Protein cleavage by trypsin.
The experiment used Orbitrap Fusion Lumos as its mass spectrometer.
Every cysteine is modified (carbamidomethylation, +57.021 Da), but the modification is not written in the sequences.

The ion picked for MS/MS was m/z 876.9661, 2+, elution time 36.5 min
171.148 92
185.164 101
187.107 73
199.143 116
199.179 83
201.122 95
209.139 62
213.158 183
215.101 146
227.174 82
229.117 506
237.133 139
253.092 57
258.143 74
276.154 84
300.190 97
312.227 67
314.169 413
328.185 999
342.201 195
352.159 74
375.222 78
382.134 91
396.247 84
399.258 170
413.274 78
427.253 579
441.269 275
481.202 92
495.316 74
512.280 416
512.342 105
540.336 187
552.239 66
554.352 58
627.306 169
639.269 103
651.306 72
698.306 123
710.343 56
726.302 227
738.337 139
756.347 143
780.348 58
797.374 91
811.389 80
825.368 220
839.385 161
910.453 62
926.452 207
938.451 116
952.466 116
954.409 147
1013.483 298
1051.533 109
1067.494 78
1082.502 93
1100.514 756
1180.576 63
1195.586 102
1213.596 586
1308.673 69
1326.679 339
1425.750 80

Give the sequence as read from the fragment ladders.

For the precursor at m/z 876.9661 in charge state 2+, the neutral mass is 1751.918 Da.

y-ion ladder, read starting at the C-terminus, from H2O plus a proton (19.018):
y2 276.154: +257.136 = a gap that could be A + W, or E + K, or R + T
y3 375.222: +99.068 = V
y4 512.280: +137.058 = H
y5 627.306: +115.026 = D
y6 756.347: +129.041 = E
y8 926.452: +170.105 = a gap that could be A + V, or G + L/I
y9 1013.483: +87.031 = S
y10 1100.514: +87.031 = S
y11 1213.596: +113.082 = L/I
y12 1326.679: +113.083 = L/I
y13 1425.750: +99.071 = V
Beyond the last y ion, up to the whole peptide (MH+): 327.17 = a gap that this step does not resolve

For the b series, read from the N-terminus and start from a proton (1.007):
b2 229.117: +228.110 = a gap that could be D + L/I, or E + V, or M + P
b3 328.185: +99.068 = V
b4 427.253: +99.068 = V
b5 540.336: +113.083 = L/I

Together the steps give [228.110 Da]VVLLSS[170.105 Da]EDHV[257.136 Da], with each open stretch written as its mass. Read L as L or I.

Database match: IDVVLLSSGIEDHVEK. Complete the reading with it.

ID accounts for the 228.110 gap (calc. 228.111).
GI accounts for the 170.105 gap (calc. 170.106).
EK accounts for the 257.136 gap (calc. 257.138).
Calculated mass 1751.931 Da; observed 1751.918 Da.

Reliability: 0.99
Ion assignments: y2+ = 276.15, y3+ = 375.22, y4+ = 512.28, y5+ = 627.31, y6+ = 756.35, y8+ = 926.45, y9+ = 1013.48, y10+ = 1100.51, y11+ = 1213.60, y12+ = 1326.68, y13+ = 1425.75, b2+ = 229.12, b3+ = 328.19, b4+ = 427.25, b5+ = 540.34, y2-H2O+ = 258.14, y6-H2O+ = 738.34, y10-H2O+ = 1082.50, y11-H2O+ = 1195.59, y12-H2O+ = 1308.67, a2+ = 201.12, a3+ = 300.19, a4+ = 399.26, a5+ = 512.34, internal VV-CO = 171.15, internal VL-CO = 185.16, internal DV-CO = 187.11, internal VV = 199.14, internal LL-CO = 199.18, internal HV-CO = 209.14, internal VL = 213.16, internal DV = 215.10, internal LL = 227.17, internal HV = 237.13, internal DH = 253.09, internal VVL = 312.23, internal DVV = 314.17, internal DHV = 352.16, internal EDH = 382.13, internal VLLS = 413.27, internal EDHV = 481.20